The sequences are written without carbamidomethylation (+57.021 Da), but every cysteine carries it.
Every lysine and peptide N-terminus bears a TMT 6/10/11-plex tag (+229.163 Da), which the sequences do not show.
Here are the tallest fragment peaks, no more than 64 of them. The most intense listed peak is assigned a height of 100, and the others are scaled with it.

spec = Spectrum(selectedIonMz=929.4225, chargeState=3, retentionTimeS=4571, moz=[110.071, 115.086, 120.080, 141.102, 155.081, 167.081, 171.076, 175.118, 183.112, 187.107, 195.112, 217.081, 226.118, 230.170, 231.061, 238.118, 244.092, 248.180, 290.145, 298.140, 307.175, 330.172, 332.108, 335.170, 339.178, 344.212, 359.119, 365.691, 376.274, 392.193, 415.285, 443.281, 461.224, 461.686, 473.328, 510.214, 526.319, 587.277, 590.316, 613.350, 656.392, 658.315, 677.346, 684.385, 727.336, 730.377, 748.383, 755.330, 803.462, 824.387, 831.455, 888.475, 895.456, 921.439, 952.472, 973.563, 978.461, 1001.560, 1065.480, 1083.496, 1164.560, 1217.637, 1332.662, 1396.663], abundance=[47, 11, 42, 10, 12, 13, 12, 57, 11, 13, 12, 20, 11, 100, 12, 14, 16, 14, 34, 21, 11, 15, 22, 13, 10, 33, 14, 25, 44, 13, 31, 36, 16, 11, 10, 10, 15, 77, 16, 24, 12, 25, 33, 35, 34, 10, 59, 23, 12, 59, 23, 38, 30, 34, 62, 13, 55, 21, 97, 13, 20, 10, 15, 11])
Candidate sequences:
1. NVM[+15.9949]SAFGLTDDQVSGPPS[+79.9663]APAEDR [very high]
Modified residues: oxidation on M3 and phosphorylation on S18
Elemental formula: C111[13C]4H182N30[15N]O45PS
Theoretical neutral mass: 2785.2469 Da
Mass error: -0.4 ppm
Share of listed intensity explained: 73%
Bond coverage: 14 of 23
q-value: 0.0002
Species: Homo sapiens
Residues whose order the peaks leave open: L8-D11, Q12-G15, P17-S18, P20-E22
Ion assignments: [(120.08, "Imm-F"), (155.08, "int GP"), (175.12, "y1"), (187.11, "int VS"), (195.11, "int PP"), (217.08, "int TD"), (230.17, "whole tag"), (231.06, "int DD"), (244.09, "int DQ"), (290.15, "y2"), (298.14, "int PAE"), (332.11, "int TDD"), (344.21, "b1"), (359.12, "int DDQ"), (415.29, "a2"), (443.28, "b2"), (461.22, "y9-H3PO4++"), (461.69, "y8++"), (510.21, "y9++"), (526.32, "b3-CH4SO"), (587.28, "y5"), (590.32, "b3"), (613.35, "b4-CH4SO"), (658.32, "y6"), (677.35, "b4"), (684.39, "b5-CH4SO"), (727.34, "y7-H3PO4"), (730.38, "b5-H2O"), (748.38, "b5"), (824.39, "y8-H3PO4"), (831.46, "b6-CH4SO"), (888.48, "b7-CH4SO"), (895.46, "b6"), (921.44, "y9-H3PO4"), (952.47, "b7"), (978.46, "y10-H3PO4"), (1001.56, "b8-CH4SO"), (1164.56, "y12-H3PO4"), (1217.64, "b10-CH4SO"), (1332.66, "b11-CH4SO"), (1396.66, "b11")]

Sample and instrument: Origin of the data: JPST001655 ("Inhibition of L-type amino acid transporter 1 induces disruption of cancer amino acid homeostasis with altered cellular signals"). The origin of the sample is Homo sapiens. Recorded for this sample: material: biliary tract cancer cells; strain: KKU-100; time: 15 min; extract: Fe(III)-IMAC phosphopeptide enrichment. For digestion, trypsin was used. Acquisition instrument: Q Exactive.